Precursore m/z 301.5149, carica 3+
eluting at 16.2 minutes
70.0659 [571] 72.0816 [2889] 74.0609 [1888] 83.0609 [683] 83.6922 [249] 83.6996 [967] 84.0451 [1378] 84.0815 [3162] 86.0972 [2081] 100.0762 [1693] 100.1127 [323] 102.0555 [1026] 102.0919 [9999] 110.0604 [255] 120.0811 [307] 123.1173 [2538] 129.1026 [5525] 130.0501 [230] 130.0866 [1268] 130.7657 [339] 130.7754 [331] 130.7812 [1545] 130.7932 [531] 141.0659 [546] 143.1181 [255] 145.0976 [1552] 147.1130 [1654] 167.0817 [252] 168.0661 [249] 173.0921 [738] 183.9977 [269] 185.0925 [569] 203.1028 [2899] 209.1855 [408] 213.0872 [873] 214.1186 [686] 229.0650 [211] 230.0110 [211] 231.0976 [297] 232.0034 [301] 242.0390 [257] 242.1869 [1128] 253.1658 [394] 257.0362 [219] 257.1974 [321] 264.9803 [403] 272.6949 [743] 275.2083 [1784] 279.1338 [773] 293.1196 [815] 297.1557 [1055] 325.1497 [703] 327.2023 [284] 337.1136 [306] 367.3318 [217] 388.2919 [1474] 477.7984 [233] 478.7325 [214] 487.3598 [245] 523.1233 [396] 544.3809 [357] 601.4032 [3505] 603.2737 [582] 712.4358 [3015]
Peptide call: ATEGGVLKK (confident, 99%)
Modifications: none
Chemical formula: C39H71N11O13
Explained intensity: 50%
Protein's organism: Homo sapiens
Observed mass: 901.523 Da
Peak labels: 129.1026 y1-H2O, 601.4032 y6, 84.0815 immonium K-NH3, 712.4358 y7-H2O, 72.0816 immonium V, 86.0972 immonium L/I, 74.0609 y1++, 275.2083 y2, 147.1130 y1, 145.0976 a2, 388.2919 y3, 84.0451 immonium E-H2O, 130.0866 y1-NH3, 102.0555 immonium E, 272.6949 y5++, 173.0921 b2, 214.1186 int(GGV), 544.3809 y5, 257.1974 y2-H2O, 327.2023 int(GGVL), 487.3598 y4

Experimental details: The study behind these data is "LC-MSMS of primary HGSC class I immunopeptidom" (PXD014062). Species of origin: Homo sapiens. Experimental condition: material: ovarian tumor tissue; clinical group: high-grade serous ovarian carcinoma; extract: MHC class I immunoprecipitated peptides (W6/32). Data were acquired on peptides that had not been treated with a protease. The measurements were made on Q Exactive HF.